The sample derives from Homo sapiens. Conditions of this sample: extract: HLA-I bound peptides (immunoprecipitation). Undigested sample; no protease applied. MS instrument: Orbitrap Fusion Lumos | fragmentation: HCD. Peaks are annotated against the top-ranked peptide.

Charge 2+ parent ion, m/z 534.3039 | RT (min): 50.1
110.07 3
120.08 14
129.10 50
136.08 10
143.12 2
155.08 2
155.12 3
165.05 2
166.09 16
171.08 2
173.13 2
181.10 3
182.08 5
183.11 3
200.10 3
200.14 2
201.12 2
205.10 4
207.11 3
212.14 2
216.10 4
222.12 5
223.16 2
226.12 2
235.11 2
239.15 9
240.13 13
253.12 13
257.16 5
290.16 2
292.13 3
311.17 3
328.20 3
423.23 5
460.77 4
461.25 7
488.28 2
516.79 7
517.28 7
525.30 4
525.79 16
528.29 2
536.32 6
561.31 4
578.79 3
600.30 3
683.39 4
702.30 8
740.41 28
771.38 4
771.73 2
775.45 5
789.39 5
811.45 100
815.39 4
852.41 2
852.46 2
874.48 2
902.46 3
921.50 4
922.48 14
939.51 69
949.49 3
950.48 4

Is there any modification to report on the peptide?
No modifications to list.

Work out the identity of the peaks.
imm(F) at 120.08, y1 at 166.09, internal-QA at 200.10, internal-GF at 205.10, b2-H2O at 239.15, b2-NH3 at 240.13, b2 at 257.16, b3-NH3 at 311.17, b3 at 328.20, y3 at 423.23, y8-H2O^2+ at 461.25, precursor-H2O^2+ at 525.30, precursor-NH3^2+ at 525.79, y4 at 536.32, y5 at 683.39, y6 at 740.41, y7 at 811.45, y8-H2O at 921.50, y8-NH3 at 922.48, y8 at 939.51

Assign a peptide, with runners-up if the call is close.
KQAGFIRTF (99%)

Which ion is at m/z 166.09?
Peak m/z 166.09 -> y1: the last residue (F), charge 1+.